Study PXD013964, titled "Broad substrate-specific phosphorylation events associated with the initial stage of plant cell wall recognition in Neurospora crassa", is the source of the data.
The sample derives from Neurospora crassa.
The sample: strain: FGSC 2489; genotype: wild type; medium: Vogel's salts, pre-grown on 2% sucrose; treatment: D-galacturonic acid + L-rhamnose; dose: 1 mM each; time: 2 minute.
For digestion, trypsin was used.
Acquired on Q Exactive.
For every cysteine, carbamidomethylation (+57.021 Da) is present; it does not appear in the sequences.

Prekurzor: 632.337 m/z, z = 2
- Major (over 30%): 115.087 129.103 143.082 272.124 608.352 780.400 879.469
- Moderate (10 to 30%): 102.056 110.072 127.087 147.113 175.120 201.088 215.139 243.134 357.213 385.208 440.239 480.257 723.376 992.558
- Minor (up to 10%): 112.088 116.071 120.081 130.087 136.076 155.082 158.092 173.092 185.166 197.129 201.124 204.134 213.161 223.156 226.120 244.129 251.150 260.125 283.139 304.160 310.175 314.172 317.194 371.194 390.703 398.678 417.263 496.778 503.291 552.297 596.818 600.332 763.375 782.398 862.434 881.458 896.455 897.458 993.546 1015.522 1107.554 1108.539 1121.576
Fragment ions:
175.120	y1
317.194	y3
480.257	y4
608.352	y5
723.376	y6
780.400	y7
390.703	y7 2+
879.469	y8
440.239	y8 2+
992.558	y9
496.778	y9 2+
596.818	y11 2+
143.082	b2
272.124	b3
385.208	b4
158.092	y1-NH3
763.375	y7-NH3
862.434	y8-NH3
552.297	y10-H2O 2+
115.087	a2
244.129	a3
357.213	a4
173.092	int(AE-CO)
185.166	int(IV-CO)
201.088	int(AE)
213.161	int(IV)
215.139	int(EI-CO)
243.134	int(EI)
314.172	int(AEI)
102.056	imm E
112.088	imm R-NH3
136.076	imm Y
Top candidate: AAEIVGDKYAAR - confident, 99%
Bonds covered: 10 of 11; Source protein: Phosphoribosylaminoimidazole-succinocarboxamide synthase (ad-3A, Q1K910); Measured neutral mass: 1262.659 Da; Order taken from the database: none